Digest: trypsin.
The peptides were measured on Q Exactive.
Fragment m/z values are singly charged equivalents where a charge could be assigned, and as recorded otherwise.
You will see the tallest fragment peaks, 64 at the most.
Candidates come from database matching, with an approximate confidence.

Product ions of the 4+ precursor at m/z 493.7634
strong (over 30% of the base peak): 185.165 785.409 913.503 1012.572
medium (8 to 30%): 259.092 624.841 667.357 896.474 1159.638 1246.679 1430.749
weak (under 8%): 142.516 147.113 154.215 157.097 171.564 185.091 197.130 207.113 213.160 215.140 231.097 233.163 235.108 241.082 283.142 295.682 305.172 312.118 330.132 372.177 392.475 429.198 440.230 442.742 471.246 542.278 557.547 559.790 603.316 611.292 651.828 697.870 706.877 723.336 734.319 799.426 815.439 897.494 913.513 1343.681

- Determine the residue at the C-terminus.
  Lysine, written K.

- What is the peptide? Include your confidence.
  1. VIEEAPSSFVPPEMRRK, 0.99

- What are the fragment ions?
  - 913.50: y7
- 1012.57: y8
- 185.17: a2
- 1159.64: y9
- 1246.68: y10
- 896.47: y7-NH3
- 667.36: y11^2+
- 1430.75: y12
- 259.09: int. EE
- 330.13: int. EEA
- 542.28: b5
- 207.11: int. SF-CO
- 706.88: y12-H2O^2+
- 213.16: b2
- 372.18: int. IEE
- 157.10: int. PS-CO
- 471.25: b4
- 799.43: y6-NH3
- 312.12: int. EEA-H2O
- 241.08: int. EE-H2O
- 197.13: int. VP
- 305.17: y7^3+
- 147.11: y1
- 295.68: y4^2+
- 235.11: int. SF
- 231.10: int. EE-CO
- 185.09: int. PS